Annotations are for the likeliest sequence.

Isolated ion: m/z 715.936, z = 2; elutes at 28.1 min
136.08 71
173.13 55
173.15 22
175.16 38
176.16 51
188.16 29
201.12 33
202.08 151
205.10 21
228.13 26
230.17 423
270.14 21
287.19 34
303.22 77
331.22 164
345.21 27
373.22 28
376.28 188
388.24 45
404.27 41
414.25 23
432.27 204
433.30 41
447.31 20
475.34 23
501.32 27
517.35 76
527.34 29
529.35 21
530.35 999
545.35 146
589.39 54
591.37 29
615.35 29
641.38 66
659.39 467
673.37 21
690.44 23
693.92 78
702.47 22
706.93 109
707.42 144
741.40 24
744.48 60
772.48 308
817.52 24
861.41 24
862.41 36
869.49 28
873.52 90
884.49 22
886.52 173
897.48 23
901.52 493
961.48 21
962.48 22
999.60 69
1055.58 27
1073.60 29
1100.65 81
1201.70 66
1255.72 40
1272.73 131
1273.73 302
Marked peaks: 376.28 y1; 433.30 y2; 530.35 y3; 886.52 y6; 999.60 y7; 1100.65 y8; 331.22 b1; 432.27 b2; 545.35 b3; 659.39 b4; 772.48 b5; 901.52 b6; 869.49 y6-17; 414.25 b2-18; 527.34 b3-18; 641.38 b4-18; 884.49 b6-17; 303.22 a1; 404.27 a2; 517.35 a3; 744.48 a5; 873.52 a6; 706.93 prec-18^2; 707.42 prec-17^2; 228.13 int(IN); 230.17 whole tag
ID: [+229.1629]-TTINLEPGK[+229.1629]
How sure: very high
Mods: a TMT 6/10/11-plex tag on the N-terminus and a TMT 6/10/11-plex tag on K9
Formula: C58[13C]8H113N13[15N]2O19
Monoisotopic mass: 1429.8546 Da
Explained intensity: 72%
Bond coverage: 8 of 8
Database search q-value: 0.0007
Precursor neutral mass: 1429.857 Da

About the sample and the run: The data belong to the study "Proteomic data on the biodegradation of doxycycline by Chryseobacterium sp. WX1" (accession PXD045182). The biological material was derived from Chryseobacterium sp. P567. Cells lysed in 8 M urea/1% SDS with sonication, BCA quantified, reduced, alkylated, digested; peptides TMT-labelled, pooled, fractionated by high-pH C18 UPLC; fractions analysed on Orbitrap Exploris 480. Sample conditions: strain: WX1; material: cells; time: 24 h; medium: doxycycline degradation medium. Digestion was done with trypsin. Acquired on Orbitrap Exploris 480 with HCD.